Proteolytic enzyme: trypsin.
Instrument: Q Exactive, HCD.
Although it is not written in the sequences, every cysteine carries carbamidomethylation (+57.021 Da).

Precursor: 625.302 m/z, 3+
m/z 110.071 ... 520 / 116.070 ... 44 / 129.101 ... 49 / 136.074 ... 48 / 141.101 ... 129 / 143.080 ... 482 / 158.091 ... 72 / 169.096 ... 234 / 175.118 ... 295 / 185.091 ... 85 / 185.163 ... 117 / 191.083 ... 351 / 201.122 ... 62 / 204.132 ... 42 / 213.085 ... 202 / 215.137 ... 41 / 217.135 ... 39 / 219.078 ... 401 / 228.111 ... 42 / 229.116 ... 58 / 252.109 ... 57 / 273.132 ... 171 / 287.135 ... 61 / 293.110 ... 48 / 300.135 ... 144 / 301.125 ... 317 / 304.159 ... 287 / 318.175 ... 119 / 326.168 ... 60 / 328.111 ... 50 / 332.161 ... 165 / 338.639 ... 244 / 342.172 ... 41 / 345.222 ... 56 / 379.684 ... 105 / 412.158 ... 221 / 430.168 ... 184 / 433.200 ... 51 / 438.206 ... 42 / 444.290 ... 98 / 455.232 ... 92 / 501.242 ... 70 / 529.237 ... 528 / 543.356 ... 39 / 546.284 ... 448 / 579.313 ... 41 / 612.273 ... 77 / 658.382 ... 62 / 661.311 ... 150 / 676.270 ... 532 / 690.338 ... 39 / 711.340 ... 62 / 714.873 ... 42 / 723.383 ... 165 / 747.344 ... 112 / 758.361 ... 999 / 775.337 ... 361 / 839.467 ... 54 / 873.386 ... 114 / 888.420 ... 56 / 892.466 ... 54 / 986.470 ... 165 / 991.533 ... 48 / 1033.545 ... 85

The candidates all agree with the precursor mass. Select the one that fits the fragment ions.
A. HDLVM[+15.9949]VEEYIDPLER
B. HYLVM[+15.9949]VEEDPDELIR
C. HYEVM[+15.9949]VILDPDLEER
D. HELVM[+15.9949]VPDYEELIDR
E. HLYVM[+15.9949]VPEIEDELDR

The peptide is HYEVM[+15.9949]VILDPDLEER (C).

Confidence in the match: 0.99
Peak labels:
175.118 → y1 +R
304.159 → y2 +E
433.200 → y3 +E
546.284 → y4 +L
661.311 → y5 +D
758.361 → y6 +P
379.684 → y6++
873.386 → y7 +D
986.470 → y8 +L
301.125 → b2 +HY
430.168 → b3 +E
529.237 → b4 +V
676.270 → b5 +M[+15.9949]
338.639 → b5++
775.337 → b6 +V
888.420 → b7 +I
158.091 → y1-NH3
287.135 → y2-NH3
412.158 → b3-H2O
612.273 → b5-CH4SO
711.340 → b6-CH4SO
273.132 → a2
501.242 → a4
747.344 → a6
185.091 → int. DP-CO
201.122 → int. EV-CO
213.085 → int. DP
229.116 → int. EV
293.110 → int. YE
326.168 → int. LDP
328.111 → int. DPD
110.071 → imm. H
136.074 → imm. Y